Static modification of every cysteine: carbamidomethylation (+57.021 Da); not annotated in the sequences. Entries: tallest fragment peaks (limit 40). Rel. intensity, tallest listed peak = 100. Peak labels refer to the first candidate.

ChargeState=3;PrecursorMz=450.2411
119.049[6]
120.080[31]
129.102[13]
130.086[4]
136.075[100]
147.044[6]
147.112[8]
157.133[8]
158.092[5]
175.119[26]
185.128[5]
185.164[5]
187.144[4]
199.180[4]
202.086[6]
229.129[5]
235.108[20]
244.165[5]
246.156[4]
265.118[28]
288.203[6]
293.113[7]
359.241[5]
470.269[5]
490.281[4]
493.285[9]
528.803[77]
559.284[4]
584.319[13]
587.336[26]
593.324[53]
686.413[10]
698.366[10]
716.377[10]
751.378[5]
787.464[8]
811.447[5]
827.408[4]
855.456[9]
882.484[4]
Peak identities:
175.119 → y1
246.156 → y2
359.241 → y3
490.281 → y4
587.336 → y5
716.377 → y6
493.285 → y8(2+)
528.803 → y9(2+)
593.324 → y10(2+)
293.113 → b2
158.092 → y1-NH3
229.129 → y2-NH3
698.366 → y6-H2O
855.456 → y7-NH3
584.319 → y10-H2O(2+)
265.118 → a2
157.133 → int(AL-CO)
185.128 → int(AL)
470.269 → int(EALR)
136.075 → imm Y
Best hit: YEALREPMIAR
How sure: 0.99
Modified residues: none; Cleavages seen: 9 of 10; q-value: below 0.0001; Organism: Zalophus californianus; Residues the ladder does not order: L4-R5

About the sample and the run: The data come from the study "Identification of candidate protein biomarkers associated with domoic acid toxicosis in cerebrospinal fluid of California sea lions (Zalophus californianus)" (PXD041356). The sample was prepared from Zalophus californianus. Sample conditions: material: cerebrospinal fluid; setting: stranded animals in rehabilitation, collected post-mortem. Protein cleavage by trypsin. Measured on Orbitrap Fusion Lumos.